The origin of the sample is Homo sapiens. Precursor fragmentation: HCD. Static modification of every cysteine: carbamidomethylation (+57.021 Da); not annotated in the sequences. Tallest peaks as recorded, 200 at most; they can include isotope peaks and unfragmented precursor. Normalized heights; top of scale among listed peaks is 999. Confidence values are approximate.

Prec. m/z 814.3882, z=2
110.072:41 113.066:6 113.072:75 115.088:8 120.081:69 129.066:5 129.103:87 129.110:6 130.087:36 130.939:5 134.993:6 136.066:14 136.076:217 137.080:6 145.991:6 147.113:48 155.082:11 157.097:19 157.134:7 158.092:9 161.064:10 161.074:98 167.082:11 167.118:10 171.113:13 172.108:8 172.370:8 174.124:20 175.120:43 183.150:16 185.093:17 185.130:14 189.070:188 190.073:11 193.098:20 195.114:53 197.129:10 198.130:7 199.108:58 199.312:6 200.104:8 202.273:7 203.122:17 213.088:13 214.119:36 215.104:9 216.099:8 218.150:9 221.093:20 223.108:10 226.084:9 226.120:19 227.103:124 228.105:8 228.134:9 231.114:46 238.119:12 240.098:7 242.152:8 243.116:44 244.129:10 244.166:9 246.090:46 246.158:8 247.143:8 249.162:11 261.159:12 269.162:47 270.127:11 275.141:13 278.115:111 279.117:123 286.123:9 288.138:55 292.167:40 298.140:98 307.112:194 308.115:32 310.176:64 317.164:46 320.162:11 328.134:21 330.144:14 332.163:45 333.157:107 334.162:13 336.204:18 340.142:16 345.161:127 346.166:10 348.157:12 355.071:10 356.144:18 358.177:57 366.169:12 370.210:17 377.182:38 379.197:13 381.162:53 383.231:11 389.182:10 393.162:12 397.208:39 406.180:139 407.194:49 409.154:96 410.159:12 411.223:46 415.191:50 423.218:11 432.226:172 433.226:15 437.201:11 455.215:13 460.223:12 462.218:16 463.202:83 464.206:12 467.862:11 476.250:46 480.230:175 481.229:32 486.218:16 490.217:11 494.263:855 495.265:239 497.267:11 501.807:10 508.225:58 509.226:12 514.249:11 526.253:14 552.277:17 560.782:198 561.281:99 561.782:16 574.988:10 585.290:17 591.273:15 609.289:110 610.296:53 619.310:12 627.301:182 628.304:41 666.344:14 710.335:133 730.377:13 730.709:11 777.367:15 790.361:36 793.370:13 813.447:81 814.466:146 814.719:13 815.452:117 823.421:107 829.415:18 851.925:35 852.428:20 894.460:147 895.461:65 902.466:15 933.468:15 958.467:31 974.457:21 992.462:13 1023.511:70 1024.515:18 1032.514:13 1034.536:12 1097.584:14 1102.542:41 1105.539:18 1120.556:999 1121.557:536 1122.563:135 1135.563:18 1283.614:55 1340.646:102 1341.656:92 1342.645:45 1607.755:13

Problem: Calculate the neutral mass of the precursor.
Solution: Subtract 1.00728 from the m/z and multiply the result by 2: 1626.762 Da.

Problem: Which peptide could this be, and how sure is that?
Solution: GMVGYPEALTDPSYK [99%]

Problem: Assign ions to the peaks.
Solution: 129.10 is y1-18, 130.09 is y1-17, 136.08 is immonium Y, 137.08 is immonium Y isotope, 147.11 is y1, 157.10 is int VG, 157.13 is int AL-28, 161.07 is a2, 167.08 is int PS-18, 185.09 is int PS, 185.13 is int AL, 189.07 is b2, 190.07 is b2 isotope, 193.10 is int GY-28, 199.11 is int PE-28, 213.09 is int DP, 221.09 is int GY, 227.10 is int PE, 228.11 is int PE isotope, 270.13 is b3-18, 288.14 is b3, 292.17 is y2-18, 298.14 is int PEA, 310.18 is y2, 317.16 is a4, 320.16 is int VGY, 330.14 is int PSY-18, 345.16 is b4, 346.17 is b4 isotope, 348.16 is int PSY, 379.20 is y3-18, 397.21 is y3, 411.22 is int PEAL, 476.25 is y4-18, 480.23 is a5, 481.23 is a5 isotope, 490.22 is b5-18, 494.26 is y4, 495.27 is y4 isotope, 508.23 is b5, 509.23 is b5 isotope, 560.78 is y10(2+), 561.28 is y10(2+) isotope, 561.78 is y10(2+) 2nd isotope, 591.27 is y5-18, 609.29 is y5, 610.30 is y5 isotope, 627.30 is int PEALTD, 628.30 is int PEALTD isotope, 710.34 is y6, 777.37 is y14-17(2+), 823.42 is y7, 894.46 is y8, 895.46 is y8 isotope, 1023.51 is y9, 1024.52 is y9 isotope, 1102.54 is y10-18, 1120.56 is y10, 1121.56 is y10 isotope, 1122.56 is y10 2nd isotope, 1283.61 is y11, 1340.65 is y12, 1341.66 is y12 isotope

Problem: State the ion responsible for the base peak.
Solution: At m/z 1120.556: y10, corresponding to the last 10 residues (PEALTDPSYK), charge 1+.

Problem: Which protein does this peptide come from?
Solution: Multifunctional protein CAD (CAD, P27708), residues 32 to 46.